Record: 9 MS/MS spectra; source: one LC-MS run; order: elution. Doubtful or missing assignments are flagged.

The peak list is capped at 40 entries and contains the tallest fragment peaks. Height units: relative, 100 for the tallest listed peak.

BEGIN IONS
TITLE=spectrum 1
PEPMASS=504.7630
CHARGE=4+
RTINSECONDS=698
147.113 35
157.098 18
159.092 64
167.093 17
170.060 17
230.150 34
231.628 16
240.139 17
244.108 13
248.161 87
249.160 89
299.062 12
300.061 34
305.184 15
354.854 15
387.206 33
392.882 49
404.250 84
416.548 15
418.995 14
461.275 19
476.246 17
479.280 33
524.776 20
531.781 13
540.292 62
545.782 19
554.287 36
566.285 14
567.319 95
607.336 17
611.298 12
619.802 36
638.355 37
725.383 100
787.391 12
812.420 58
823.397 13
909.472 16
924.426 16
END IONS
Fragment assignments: 147.113 = y1, 248.161 = y2, 404.250 = y4, 567.319 = y5, 638.355 = y6, 725.383 = y7, 812.420 = y8, 909.472 = y9, 479.280 = b4, 240.139 = b4^2, 607.336 = b5, 554.287 = b9^2, 230.150 = y2-H2O, 231.628 = b4-NH3^2, 545.782 = b9-NH3^2, 157.098 = int(GV), 244.108 = int(GW), 159.092 = W immonium
Possible peptides: {"(+57.02)-KGVHQKEGWPSSAYGVTK": "50%", "K(+57.02)GVHQKEGWPSSAYGVTK": "10%", "KGVH(+57.02)QKEGWPSSAYGVTK": "10%", "something else": "30%"}
Same sequence; the site is what is uncertain.

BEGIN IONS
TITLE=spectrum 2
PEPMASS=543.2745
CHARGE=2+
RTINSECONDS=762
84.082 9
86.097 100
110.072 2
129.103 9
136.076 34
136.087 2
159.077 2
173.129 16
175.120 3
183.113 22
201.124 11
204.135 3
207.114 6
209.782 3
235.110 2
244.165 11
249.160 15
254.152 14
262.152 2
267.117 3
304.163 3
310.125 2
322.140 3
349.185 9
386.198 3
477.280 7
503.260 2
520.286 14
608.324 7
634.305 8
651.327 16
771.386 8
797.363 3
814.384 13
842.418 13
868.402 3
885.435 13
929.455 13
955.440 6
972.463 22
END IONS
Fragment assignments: 175.120 = y1, 262.152 = y2, 349.185 = y3, 520.286 = y4, 651.327 = y5, 814.384 = y6, 885.435 = y7, 972.463 = y8, 201.124 = b2, 503.260 = y4-NH3, 634.305 = y5-NH3, 797.363 = y6-NH3, 868.402 = y7-NH3, 955.440 = y8-NH3, 183.113 = b2-H2O, 254.152 = b3-H2O, 173.129 = a2, 244.165 = a3, 159.077 = int(SA), 207.114 = int(AY-CO), 235.110 = int(AY), 322.140 = int(SAY), 86.097 = L/I immonium, 136.076 = Y immonium
Possible peptides: {"ISAYMK(+43.01)SSR": "90%"}
Modifications: carbamylation on K6 | Order not fixed by the main ion series: none

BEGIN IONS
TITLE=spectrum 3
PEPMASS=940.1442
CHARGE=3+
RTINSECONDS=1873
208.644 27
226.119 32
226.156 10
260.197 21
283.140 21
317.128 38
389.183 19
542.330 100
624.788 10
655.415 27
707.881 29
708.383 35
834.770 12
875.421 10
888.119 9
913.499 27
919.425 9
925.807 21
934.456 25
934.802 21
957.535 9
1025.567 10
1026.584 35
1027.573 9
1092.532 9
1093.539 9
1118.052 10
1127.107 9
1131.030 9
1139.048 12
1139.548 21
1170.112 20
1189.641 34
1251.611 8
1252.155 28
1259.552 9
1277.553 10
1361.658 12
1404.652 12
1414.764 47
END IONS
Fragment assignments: 260.197 = y2, 542.330 = y5, 655.415 = y6, 913.499 = y8, 1026.584 = y9, 1189.641 = y10, 1414.764 = y12, 707.881 = y12^2, 1025.567 = y17^2, 1170.112 = y20^2, 834.770 = y21^3, 317.128 = b2, 1404.652 = b11, 1139.048 = b18^2, 1259.552 = b10-NH3, 934.456 = parent-NH3^3, 226.119 = int(PQ), 226.156 = int(KP), 283.140 = int(PGQ), 389.183 = int(PQY), 708.383 = y12^2 iso1, 1139.548 = b18^2 iso1
Possible peptides: {"(+43.01)-LC(+57.02)YSSDHEKLKPQYLEELPGQLK": "35%", "something else": "65%"}

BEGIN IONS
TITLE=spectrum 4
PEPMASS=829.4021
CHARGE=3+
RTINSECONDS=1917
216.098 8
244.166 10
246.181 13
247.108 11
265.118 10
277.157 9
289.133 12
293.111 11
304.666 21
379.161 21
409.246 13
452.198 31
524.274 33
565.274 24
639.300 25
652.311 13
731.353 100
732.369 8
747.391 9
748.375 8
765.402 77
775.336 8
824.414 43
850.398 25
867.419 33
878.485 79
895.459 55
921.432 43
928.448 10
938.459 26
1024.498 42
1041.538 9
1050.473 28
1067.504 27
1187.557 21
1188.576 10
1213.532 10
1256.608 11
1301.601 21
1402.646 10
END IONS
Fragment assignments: no ion series assigned
Possible peptides: no confident match

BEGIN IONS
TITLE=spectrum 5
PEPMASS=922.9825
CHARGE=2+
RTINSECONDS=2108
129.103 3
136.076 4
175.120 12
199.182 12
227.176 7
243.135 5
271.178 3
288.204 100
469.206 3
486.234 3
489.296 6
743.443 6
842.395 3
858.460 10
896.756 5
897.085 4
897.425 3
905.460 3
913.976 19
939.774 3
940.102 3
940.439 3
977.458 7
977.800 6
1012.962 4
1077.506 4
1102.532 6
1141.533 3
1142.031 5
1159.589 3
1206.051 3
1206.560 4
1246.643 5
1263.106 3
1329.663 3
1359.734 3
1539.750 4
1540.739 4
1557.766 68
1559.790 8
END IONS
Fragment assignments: no ion series assigned
Possible peptides: no peptide assigned

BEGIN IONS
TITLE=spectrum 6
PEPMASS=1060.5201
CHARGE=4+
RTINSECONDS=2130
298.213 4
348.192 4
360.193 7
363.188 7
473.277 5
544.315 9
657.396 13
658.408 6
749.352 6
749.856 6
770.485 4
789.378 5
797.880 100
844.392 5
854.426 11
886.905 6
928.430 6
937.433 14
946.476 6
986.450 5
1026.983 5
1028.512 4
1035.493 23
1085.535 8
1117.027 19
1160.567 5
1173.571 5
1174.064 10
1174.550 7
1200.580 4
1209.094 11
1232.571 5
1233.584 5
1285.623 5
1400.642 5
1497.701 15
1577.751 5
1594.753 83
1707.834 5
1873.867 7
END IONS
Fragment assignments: 363.188 = y3, 1028.512 = y9, 1085.535 = y10, 1285.623 = y12, 1400.642 = y13, 1497.701 = y14, 749.352 = y14^2, 1594.753 = y15, 797.880 = y15^2, 1707.834 = y16, 854.426 = y16^2, 946.476 = y18^2, 1174.550 = b22^2, 1577.751 = b30^2, 360.193 = y6-H2O^2, 298.213 = int(LAL), 348.192 = int(YLA), 473.277 = int(PVYL), 544.315 = int(PVYLA), 657.396 = int(PVYLAL), 749.856 = y14^2 iso1
Possible peptides: {"TDM(+15.99)AGPK(+58.01)ATKSPEEGAETPVYLALLPPDAEGPHGQFVSEK": "15%", "TDM(+15.99)AGPKATK(+58.01)SPEEGAETPVYLALLPPDAEGPHGQFVSEK": "15%", "something else": "70%"}
Same sequence; the site is what is uncertain.

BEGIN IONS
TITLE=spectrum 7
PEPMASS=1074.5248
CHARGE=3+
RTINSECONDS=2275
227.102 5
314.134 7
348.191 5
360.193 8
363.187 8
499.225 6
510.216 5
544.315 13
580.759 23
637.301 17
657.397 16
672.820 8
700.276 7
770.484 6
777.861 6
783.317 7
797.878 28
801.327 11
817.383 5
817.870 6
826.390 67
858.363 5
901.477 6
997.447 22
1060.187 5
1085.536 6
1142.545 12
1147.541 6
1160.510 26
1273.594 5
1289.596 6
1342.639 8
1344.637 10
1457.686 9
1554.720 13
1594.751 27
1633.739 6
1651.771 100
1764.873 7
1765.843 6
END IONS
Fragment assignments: 363.187 = y3, 1085.536 = y9, 1342.639 = y12, 1554.720 = y14, 777.861 = y14^2, 1651.771 = y15, 826.390 = y15^2, 314.134 = b3, 700.276 = b7, 801.327 = b8, 997.447 = b10, 1160.510 = b11, 1273.594 = b12, 1344.637 = b13, 360.193 = y6-H2O^2, 817.383 = y15-H2O^2, 817.870 = y15-NH3^2, 783.317 = b8-H2O, 227.102 = int(PE), 348.191 = int(YLA), 510.216 = int(PPDAE), 544.315 = int(PVYLA), 657.397 = int(PVYLAL)
Possible peptides: {"SPEEGAETPVYLALLPPDAEGPH(+57.02)GQFVSEK": "30%", "something else": "70%"}

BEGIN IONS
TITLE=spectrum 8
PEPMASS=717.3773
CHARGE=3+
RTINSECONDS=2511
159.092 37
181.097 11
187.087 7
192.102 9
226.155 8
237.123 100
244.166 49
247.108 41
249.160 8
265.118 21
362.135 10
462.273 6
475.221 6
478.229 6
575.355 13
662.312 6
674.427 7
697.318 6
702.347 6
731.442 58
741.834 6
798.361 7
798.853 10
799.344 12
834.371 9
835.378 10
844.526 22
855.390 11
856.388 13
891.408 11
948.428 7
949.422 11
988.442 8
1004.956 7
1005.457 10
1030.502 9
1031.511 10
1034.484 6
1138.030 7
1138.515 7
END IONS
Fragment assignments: 575.355 = y5, 674.427 = y6, 731.442 = y7, 844.526 = y8, 159.092 = W immonium
Possible peptides: {"EGWPSSAYGVTK(+43.01)IGVTVLSR": "20%", "(+43.01)-EGWPSSAYGVTKIGVTVLSR": "15%", "something else": "65%"}
Same sequence; the site is what is uncertain.

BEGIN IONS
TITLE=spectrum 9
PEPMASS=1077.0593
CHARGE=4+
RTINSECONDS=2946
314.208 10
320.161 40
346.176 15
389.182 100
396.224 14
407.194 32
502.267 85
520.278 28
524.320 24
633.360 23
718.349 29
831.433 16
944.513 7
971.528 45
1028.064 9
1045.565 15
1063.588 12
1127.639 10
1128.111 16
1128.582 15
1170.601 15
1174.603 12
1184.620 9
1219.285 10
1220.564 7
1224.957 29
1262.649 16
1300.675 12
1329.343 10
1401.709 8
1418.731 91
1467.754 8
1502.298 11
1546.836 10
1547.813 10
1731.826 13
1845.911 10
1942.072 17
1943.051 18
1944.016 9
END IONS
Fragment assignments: 718.349 = y7, 831.433 = y8, 944.513 = y9, 1045.565 = y10, 1174.603 = y11, 1418.731 = y13, 1546.836 = y14, 971.528 = y18^2, 1028.064 = y19^2, 1063.588 = y20^2, 1127.639 = y21^2, 1170.601 = y32^3, 1224.957 = y33^3, 1262.649 = y34^3, 1329.343 = y36^3, 320.161 = b2, 407.194 = b3, 520.278 = b4, 633.360 = b5, 1401.709 = y13-NH3, 389.182 = b3-H2O, 502.267 = b4-H2O, 314.208 = int(ISL), 396.224 = int(LPGQ), 524.320 = int(PGQLK)
Possible peptides: {"(+43.01)-YISLIYTNYEAGKDDYVKALPGQLKPFETLLSQNQGGK": "40%", "something else": "60%"}

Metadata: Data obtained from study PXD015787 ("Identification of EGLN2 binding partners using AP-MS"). Derived from Homo sapiens. Sample conditions: material: cell lysate GST pull-down; extract: GST affinity purification, tryptic peptides. Proteins were digested with trypsin. The spectra come from Q Exactive, and fragmentation was by HCD.